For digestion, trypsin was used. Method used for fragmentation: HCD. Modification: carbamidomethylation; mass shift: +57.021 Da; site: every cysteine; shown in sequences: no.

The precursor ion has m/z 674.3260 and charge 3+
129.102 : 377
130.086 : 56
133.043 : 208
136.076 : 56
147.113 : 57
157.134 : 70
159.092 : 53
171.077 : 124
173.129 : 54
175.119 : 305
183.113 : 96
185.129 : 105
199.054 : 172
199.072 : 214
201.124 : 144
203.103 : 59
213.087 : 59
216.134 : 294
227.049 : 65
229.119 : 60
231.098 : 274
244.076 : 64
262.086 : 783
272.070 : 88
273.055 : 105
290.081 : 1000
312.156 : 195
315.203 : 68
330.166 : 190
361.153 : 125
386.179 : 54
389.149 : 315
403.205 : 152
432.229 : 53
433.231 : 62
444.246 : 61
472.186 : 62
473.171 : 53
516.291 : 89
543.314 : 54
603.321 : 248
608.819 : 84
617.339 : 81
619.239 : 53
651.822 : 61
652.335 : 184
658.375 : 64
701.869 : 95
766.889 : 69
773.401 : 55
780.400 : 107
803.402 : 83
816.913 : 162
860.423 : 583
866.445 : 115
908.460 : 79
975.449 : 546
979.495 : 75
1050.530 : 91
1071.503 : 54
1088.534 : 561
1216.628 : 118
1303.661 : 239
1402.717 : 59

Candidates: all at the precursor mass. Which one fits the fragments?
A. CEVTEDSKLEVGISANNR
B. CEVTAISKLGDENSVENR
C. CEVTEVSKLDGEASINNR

C, i.e. CEVTEVSKLDGEASINNR. Looking at matched b and y ions, we get 9 for A, 5 for B and 19 for C.

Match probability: 99%
Ion assignments: 175.119: y1 | 403.205: y3 | 516.291: y4 | 603.321: y5 | 803.402: y7 | 860.423: y8 | 975.449: y9 | 1088.534: y10 | 1216.628: y11 | 608.819: y11 2+ | 1303.661: y12 | 652.335: y12 2+ | 1402.717: y13 | 701.869: y13 2+ | 816.913: y15 2+ | 866.445: y16 2+ | 290.081: b2 | 389.149: b3 | 619.239: b5 | 386.179: y3-NH3 | 1071.503: y10-NH3 | 272.070: b2-H2O | 472.186: b4-H2O | 133.043: a1 | 262.086: a2 | 361.153: a3 | 173.129: int(VT-CO) | 183.113: int(VT-H2O) | 201.124: int(VT) | 203.103: int(TE-CO) | 213.087: int(TE-H2O) | 216.134: int(SK) | 229.119: int(EV) | 231.098: int(TE) | 312.156: int(EVT-H2O) | 315.203: int(VSK) | 330.166: int(EVT) | 444.246: int(EVSK)